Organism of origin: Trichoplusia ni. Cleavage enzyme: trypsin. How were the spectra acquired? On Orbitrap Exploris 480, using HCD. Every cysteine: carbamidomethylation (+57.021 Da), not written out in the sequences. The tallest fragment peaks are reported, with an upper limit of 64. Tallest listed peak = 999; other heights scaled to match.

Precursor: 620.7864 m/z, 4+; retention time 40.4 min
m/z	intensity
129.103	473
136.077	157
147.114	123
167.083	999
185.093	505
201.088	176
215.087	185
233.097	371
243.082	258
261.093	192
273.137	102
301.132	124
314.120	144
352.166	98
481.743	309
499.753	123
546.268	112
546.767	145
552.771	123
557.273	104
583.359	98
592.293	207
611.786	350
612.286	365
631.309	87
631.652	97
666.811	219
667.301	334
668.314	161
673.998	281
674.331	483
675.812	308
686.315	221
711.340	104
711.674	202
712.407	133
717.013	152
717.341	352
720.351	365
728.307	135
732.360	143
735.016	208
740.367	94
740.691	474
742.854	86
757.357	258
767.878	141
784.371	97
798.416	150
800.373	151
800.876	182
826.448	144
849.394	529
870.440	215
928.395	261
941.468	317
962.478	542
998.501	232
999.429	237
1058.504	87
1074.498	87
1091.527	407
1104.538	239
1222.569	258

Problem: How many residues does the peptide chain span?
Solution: Its length is 20 residues.

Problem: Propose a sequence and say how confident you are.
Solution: EMAEERAEALQMELEQCREK
Certainty: 99%
Next best: n/a

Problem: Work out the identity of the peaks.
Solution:
147.114: y1
592.293: y4
720.351: y5
849.394: y6
962.478: y7
481.743: y7(2+)
1091.527: y8
546.268: y8(2+)
1222.569: y9
611.786: y9(2+)
675.812: y10(2+)
732.360: y11(2+)
767.878: y12(2+)
673.998: y16(3+)
717.013: y17(3+)
740.691: y18(3+)
784.371: y19(3+)
261.093: b2
129.103: y1-18
352.166: y5-17(2+)
1074.498: y8-17
666.811: y10-18(2+)
667.301: y10-17(2+)
243.082: b2-18
314.120: b3-18
728.307: b6-18
928.395: b8-18
999.429: b9-18
686.315: b12-18(2+)
233.097: a2
201.088: AE internal
546.767: y8(2+) isotope
612.286: y9(2+) isotope
674.331: y16(3+) isotope
717.341: y17(3+) isotope